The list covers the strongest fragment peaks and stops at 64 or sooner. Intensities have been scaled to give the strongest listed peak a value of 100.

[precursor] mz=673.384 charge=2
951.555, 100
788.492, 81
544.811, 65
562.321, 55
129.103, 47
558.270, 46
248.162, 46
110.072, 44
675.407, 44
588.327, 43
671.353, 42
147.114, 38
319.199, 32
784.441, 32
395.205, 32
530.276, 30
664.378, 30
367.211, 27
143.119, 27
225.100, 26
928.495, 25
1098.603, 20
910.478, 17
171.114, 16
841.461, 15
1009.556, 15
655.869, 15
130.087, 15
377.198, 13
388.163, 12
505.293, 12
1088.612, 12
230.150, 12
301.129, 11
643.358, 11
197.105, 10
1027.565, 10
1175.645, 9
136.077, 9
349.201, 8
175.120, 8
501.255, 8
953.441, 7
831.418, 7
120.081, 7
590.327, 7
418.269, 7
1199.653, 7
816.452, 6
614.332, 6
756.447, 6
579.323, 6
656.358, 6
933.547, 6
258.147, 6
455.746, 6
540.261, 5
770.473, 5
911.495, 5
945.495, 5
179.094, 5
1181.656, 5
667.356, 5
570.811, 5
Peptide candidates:
* GLSHYLIGSVATK - 99%
Modifications: none
Chemical formula: C61H100N16O18
Backbone bonds with an ion: 11 of 12
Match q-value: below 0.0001
Protein: Universal stress protein (C3Y92_02010, A0A4P6HG37)
Protein positions: 113-125
Precursor neutral mass: 1344.753 Da
Order not fixed by the main ion series: G1-L2
Interpreted peaks:
951.555, 100 <y9>
788.492, 81 <y8>
544.811, 65 <y10++>
562.321, 55 <y6>
129.103, 47 <y1-H2O>
558.270, 46 <b5>
248.162, 46 <y2>
110.072, 44 <immonium H>
675.407, 44 <y7>
588.327, 43 <y11++>
671.353, 42 <b6>
147.114, 38 <y1>
319.199, 32 <y3>
784.441, 32 <b7>
395.205, 32 <b4>
530.276, 30 <a5>
664.378, 30 <precursor-H2O++>
367.211, 27 <a4>
143.119, 27 <a2>
225.100, 26 <int. SH>
928.495, 25 <b9>
1098.603, 20 <b11>
910.478, 17 <b9-H2O>
171.114, 16 <b2>
841.461, 15 <b8>
1009.556, 15 <b10-H2O>
655.869, 15 <unknown>
130.087, 15 <y1-NH3>
377.198, 13 <b4-H2O>
388.163, 12 <int. SHY>
505.293, 12 <unknown>
1088.612, 12 <y10>
230.150, 12 <a3>
301.129, 11 <int. HY>
643.358, 11 <a6>
197.105, 10 <int. SH-CO>
1027.565, 10 <b10>
1175.645, 9 <y11>
136.077, 9 <immonium Y>
349.201, 8 <unknown>
175.120, 8 <unknown>
501.255, 8 <unknown>
953.441, 7 <unknown>
831.418, 7 <unknown>
120.081, 7 <unknown>
590.327, 7 <unknown>
418.269, 7 <y4>
1199.653, 7 <b12>
816.452, 6 <unknown>
614.332, 6 <unknown>
756.447, 6 <a7>
579.323, 6 <y11-H2O++>
656.358, 6 <unknown>
933.547, 6 <y9-H2O>
258.147, 6 <b3>
455.746, 6 <b9-H2O++>
540.261, 5 <b5-H2O>
770.473, 5 <y8-H2O>
911.495, 5 <unknown>
945.495, 5 <unknown>
179.094, 5 <unknown>
1181.656, 5 <unknown>
667.356, 5 <unknown>
570.811, 5 <unknown>

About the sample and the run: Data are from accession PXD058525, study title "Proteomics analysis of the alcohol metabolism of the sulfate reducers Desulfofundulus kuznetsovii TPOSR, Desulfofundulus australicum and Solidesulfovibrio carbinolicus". Mid-exponential cells pelleted, sonicated, reduced (DTT), urea-denatured, acrylamide-alkylated, protein aggregation capture on magnetic beads, on-bead trypsin digestion, C8 cleanup; label-free nLC-MS/MS on Orbitrap Exploris 480. Sample details: material: cells; genotype: wild type; treatment: electron donor: methanol; dose: 20 mM; medium: sulfate basal medium with cobalt and vitamin B12; time: mid-exponential phase. Protease: trypsin. Instrument: Orbitrap Exploris 480, HCD.